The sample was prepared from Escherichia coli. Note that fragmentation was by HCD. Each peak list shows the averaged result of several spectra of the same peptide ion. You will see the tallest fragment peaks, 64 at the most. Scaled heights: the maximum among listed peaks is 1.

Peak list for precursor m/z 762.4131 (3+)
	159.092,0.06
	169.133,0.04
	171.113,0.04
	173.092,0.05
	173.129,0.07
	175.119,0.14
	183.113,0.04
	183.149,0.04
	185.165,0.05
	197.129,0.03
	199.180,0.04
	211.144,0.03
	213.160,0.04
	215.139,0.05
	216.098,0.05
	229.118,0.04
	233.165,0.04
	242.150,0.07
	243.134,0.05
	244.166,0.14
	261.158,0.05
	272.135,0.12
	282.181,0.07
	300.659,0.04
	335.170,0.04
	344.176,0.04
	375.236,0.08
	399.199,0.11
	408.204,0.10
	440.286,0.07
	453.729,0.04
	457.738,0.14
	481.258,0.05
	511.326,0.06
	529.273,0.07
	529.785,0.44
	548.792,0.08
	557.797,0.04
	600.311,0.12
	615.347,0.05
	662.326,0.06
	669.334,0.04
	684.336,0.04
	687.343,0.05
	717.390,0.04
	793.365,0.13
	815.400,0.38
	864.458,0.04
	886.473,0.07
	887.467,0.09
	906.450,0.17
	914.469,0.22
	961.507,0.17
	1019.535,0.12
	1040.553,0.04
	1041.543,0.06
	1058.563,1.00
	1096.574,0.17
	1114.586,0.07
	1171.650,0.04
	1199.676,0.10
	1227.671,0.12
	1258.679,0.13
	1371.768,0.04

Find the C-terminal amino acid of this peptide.
Arginine [R].

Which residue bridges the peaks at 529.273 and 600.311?
gap=71.038; residue=alanine (A); residue mass=71.037

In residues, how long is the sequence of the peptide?
Length: 21 residues.

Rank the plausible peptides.
1. RN[+0.9840]SGLASQVISLPPFQVDLSR 99%

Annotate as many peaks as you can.
171.113 = GL internal | 175.119 = y1 | 183.149 = LP-CO internal | 185.165 = VI-CO internal | 211.144 = LP internal | 213.160 = VI internal | 216.098 = SQ internal | 229.118 = DL internal | 242.150 = GLA internal | 272.135 = b2 | 300.659 = b6++ | 335.170 = b7-H2O++ | 344.176 = b7++ | 375.236 = y3 | 399.199 = b8-H2O++ | 408.204 = b8++ | 457.738 = b9++ | 481.258 = y8++ | 529.273 = b5 | 529.785 = y9++ | 548.792 = b11-H2O++ | 557.797 = b11++ | 600.311 = b6 | 669.334 = b7-H2O | 684.336 = PPFQVD internal | 687.343 = b7 | 717.390 = y6 | 815.400 = b8 | 864.458 = y7 | 886.473 = a9 | 914.469 = b9 | 961.507 = y8 | 1040.553 = y9-H2O | 1041.543 = y9-NH3 | 1058.563 = y9 | 1096.574 = b11-H2O | 1114.586 = b11 | 1171.650 = y10 | 1199.676 = a12 | 1227.671 = b12 | 1258.679 = y11 | 1371.768 = y12